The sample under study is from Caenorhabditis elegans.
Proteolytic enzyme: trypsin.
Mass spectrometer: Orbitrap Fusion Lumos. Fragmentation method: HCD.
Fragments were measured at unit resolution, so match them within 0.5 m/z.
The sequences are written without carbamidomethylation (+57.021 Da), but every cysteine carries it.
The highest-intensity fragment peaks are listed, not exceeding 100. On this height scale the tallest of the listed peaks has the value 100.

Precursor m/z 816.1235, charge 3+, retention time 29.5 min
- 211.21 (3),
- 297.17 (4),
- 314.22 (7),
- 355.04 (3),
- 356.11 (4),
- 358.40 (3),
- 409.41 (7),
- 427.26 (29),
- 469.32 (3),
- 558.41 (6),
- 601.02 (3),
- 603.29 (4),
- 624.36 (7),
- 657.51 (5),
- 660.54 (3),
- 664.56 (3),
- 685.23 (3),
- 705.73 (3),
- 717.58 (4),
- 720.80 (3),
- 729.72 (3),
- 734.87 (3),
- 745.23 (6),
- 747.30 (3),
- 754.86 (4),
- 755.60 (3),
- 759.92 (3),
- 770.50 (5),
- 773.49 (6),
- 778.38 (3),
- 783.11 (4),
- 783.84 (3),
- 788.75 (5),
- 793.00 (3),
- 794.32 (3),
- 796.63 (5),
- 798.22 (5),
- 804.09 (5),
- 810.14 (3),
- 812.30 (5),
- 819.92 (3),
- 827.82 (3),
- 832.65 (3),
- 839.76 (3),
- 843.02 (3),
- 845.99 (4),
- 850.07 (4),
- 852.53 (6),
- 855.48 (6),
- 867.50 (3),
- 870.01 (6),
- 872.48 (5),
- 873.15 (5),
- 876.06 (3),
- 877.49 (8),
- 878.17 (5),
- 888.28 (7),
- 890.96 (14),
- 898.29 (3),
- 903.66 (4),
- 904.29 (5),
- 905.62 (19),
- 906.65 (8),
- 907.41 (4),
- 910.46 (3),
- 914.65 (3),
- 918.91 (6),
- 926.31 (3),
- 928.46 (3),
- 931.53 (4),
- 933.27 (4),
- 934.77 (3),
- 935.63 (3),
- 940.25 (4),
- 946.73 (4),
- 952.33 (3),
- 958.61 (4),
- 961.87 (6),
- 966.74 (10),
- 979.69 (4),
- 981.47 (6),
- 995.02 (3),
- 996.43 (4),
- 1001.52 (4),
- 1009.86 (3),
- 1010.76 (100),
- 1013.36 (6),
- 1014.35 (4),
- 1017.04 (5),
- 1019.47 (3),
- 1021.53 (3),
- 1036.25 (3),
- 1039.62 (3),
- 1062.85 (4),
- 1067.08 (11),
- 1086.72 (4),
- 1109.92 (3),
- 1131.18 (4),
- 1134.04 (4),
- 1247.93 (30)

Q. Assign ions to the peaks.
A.
657.51  y6
770.50  y7
624.36  y11^2
905.62  y17^2
1010.76  y19^2
1067.08  y20^2
1131.18  y21^2
314.22  b3
427.26  b4
966.74  b19^2
297.17  b3-NH3

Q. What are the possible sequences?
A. GQKIPIFSASGLPHNEIAAQIVR
Estimated probability: 0.98

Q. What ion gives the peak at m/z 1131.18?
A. At m/z 1131.18: y21^2, corresponding to the last 21 residues (KIPIFSASGLPHNEIAAQIVR), charge 2+.

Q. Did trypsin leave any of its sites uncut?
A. Cleavage did not occur after K3; the total is 1.

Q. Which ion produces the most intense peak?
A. The ion at m/z 1010.76 is y19^2, corresponding to the last 19 residues (PIFSASGLPHNEIAAQIVR), charge 2+.

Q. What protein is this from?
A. V-type proton ATPase subunit B 1 (vha-12, Q19626), residues 168 to 190.